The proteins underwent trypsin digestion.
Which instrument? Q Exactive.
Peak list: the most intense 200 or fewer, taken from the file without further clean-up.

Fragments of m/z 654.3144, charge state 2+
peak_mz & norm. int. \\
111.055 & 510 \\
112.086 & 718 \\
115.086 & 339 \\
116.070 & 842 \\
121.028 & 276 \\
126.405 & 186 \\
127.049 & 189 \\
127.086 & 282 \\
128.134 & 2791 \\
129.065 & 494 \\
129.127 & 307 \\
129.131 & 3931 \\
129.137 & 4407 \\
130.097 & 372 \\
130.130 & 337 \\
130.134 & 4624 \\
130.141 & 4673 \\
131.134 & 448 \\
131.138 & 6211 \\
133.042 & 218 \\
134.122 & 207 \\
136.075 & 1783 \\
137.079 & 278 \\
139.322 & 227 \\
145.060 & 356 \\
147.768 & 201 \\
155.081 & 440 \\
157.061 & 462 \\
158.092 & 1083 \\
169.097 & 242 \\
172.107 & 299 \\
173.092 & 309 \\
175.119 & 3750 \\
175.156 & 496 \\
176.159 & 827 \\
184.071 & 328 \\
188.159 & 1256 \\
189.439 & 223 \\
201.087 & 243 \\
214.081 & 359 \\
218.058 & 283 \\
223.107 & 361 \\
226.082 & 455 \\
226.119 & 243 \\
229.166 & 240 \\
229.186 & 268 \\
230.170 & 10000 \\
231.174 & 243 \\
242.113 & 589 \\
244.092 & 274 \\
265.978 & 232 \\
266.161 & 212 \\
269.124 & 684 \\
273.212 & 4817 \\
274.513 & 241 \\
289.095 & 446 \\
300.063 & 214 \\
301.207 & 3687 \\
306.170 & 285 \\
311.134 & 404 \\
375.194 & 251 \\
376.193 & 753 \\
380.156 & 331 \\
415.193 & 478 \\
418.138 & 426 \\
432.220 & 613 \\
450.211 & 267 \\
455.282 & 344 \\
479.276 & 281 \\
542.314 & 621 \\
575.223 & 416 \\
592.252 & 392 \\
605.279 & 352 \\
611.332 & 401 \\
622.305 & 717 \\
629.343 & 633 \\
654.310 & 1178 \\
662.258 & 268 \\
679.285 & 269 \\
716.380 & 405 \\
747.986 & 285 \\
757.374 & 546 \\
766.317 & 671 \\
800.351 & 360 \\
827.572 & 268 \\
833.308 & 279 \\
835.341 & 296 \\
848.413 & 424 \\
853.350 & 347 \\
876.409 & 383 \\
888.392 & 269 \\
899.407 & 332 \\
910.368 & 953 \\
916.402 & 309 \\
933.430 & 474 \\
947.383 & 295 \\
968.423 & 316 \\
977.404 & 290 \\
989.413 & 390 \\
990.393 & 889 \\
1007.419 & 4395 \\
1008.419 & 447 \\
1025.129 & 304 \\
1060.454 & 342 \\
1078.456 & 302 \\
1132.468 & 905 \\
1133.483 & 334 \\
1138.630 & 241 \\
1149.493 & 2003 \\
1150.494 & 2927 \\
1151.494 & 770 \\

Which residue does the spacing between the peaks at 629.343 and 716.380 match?
The separation is 87.037, consistent with serine (S) at residue mass 87.032.

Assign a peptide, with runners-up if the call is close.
{"(+229.16)-APGSSSC(+57.02)GAER": 0.99}

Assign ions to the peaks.
175.119 y1; 375.194 y3; 432.220 y4; 592.252 y5; 679.285 y6; 766.317 y7; 853.350 y8; 910.368 y9; 1007.419 y10; 301.207 b1; 455.282 b3; 542.314 b4; 629.343 b5; 716.380 b6; 876.409 b7; 933.430 b8; 158.092 y1-NH3; 415.193 y4-NH3; 575.223 y5-NH3; 662.258 y6-NH3; 835.341 y8-H2O; 989.413 y10-H2O; 990.393 y10-NH3; 611.332 b5-H2O; 273.212 a1; 848.413 a7; 654.310 parent++; 127.049 int GS-H2O; 127.086 int PG-CO; 129.065 int GA; 145.060 int GS; 155.081 int PG; 173.092 int AE-CO; 201.087 int AE; 218.058 int C(+57.02)G; 242.113 int PGS; 289.095 int C(+57.02)GA; 418.138 int C(+57.02)GAE; 112.086 immonium R-NH3; 133.042 immonium C(cam); 230.170 whole tag; 128.134 reporter ion; 129.127 reporter ion; 129.131 reporter ion; 129.137 reporter ion; 130.130 reporter ion; 130.134 reporter ion; 130.141 reporter ion; 131.134 reporter ion; 131.138 reporter ion; 231.174 whole tag 13C; 1008.419 y10 13C

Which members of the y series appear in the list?
y1, y3, y4, y5, y6, y7, y8, y9 and y10.

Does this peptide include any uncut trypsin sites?
Missed cleavages: none.

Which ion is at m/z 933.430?
You are looking at b8 at m/z 933.430, which corresponds to the first 8 residues (APGSSSCG), charge 1+.